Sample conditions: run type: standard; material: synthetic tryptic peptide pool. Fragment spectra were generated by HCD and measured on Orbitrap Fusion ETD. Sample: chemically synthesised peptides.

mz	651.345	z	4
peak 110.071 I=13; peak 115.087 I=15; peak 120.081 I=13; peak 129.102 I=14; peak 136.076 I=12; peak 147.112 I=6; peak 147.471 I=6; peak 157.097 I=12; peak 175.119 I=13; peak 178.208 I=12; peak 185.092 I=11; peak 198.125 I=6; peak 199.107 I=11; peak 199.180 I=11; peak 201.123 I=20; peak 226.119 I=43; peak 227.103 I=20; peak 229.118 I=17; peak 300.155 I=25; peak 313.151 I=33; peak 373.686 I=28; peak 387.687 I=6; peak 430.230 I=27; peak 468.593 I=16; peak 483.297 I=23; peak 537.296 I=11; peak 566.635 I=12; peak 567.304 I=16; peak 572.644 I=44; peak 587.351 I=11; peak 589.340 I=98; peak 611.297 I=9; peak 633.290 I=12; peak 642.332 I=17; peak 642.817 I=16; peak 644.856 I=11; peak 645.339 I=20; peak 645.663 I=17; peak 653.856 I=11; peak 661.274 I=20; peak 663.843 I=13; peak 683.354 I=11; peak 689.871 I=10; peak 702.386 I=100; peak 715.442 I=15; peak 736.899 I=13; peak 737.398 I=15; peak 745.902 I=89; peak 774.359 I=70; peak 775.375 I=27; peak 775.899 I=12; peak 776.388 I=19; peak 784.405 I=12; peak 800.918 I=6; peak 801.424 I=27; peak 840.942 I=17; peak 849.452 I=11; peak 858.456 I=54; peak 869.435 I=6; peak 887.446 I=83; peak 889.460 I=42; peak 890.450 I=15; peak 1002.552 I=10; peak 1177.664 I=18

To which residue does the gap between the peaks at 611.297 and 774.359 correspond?
It works out to 163.062, which fits tyrosine (Y) (residue mass 163.063).

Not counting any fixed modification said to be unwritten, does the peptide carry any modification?
Yes, list carbamidomethylation on C5.

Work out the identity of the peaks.
175.119 -> y1 | 587.351 -> y5 | 715.442 -> y6 | 483.297 -> y8++ | 1177.664 -> y10 | 589.340 -> y10++ | 653.856 -> y11++ | 702.386 -> y12++ | 468.593 -> y12+++ | 745.902 -> y13++ | 858.456 -> y15++ | 572.644 -> y15+++ | 611.297 -> b5 | 774.359 -> b6 | 387.687 -> b6++ | 887.446 -> b7 | 644.856 -> y11-H2O++ | 645.339 -> y11-NH3++ | 736.899 -> y13-H2O++ | 800.918 -> y14-H2O++ | 801.424 -> y14-NH3++ | 849.452 -> y15-H2O++ | 869.435 -> b7-H2O | 199.180 -> a2 | 157.097 -> int. SP-CO | 185.092 -> int. SP | 198.125 -> int. PQ-CO | 199.107 -> int. PE-CO | 201.123 -> int. IS | 226.119 -> int. PQ | 227.103 -> int. PE | 229.118 -> int. DL | 313.151 -> int. PQS | 110.071 -> Imm-H | 136.076 -> Imm-Y | 737.398 -> y13-H2O++ isotope | 775.375 -> b6 isotope | 776.388 -> b6 2nd isotope

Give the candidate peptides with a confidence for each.
LISHC[Carbamidomethyl]YIPQSPEPDLHKEALVR
Confidence in the match: 0.99
Not ruled out: none close

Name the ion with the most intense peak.
m/z 702.386 is due to y12++, that is, the last 12 residues (PEPDLHKEALVR), charge 2+.

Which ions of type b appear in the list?
b5, b6 and b7.